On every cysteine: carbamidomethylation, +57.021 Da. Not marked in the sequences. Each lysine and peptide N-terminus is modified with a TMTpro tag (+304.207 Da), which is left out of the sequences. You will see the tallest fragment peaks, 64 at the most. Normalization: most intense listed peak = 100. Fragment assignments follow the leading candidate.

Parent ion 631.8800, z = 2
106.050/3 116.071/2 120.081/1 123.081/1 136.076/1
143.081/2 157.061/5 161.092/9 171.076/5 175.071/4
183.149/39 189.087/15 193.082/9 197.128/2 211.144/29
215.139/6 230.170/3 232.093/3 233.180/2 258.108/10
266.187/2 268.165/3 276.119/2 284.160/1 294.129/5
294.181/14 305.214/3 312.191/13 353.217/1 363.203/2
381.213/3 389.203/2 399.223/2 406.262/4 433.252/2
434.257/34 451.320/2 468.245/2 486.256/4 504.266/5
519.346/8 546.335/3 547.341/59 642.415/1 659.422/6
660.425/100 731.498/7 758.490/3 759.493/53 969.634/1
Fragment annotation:
106.050	y1 +S
193.082	y2 +S
294.129	y3 +T
504.266	y5 +PL
434.257	b1 +E
547.341	b2 +L
660.425	b3 +L
759.493	b4 +V
969.634	b6 +PL
175.071	y2-H2O
276.119	y3-H2O
389.203	y4-H2O
486.256	y5-H2O
642.415	b3-H2O
406.262	a1
519.346	a2
731.498	a4
161.092	int(TS-CO)
171.076	int(TS-H2O)
183.149	int(PL-CO)
189.087	int(TS)
197.128	int(VP)
211.144	int(PL)
215.139	int(LT)
294.181	int(PLT-H2O)
312.191	int(PLT)
399.223	int(PLTS)
305.214	whole tag
Assignment: ELLVPLTSS
Reliability: very strong
Mods: only the fixed ones; Molecular formula: C51[13C]7H100N10[15N]2O18; Theoretical neutral mass: 1261.7454 Da; Precursor error: +0.0 ppm; Matched intensity: 88%; Source protein: Prefoldin subunit 5 (PFDN5, Q99471); Taxon: Homo sapiens; Residues whose order the peaks leave open: P5-L6

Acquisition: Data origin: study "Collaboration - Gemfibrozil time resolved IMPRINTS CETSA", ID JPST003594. Sample source (organism): Homo sapiens. Recorded for this sample: strain: PC3; fraction: 12. Cleavage enzyme: trypsin. Instrument: Q Exactive; fragmentation: HCD.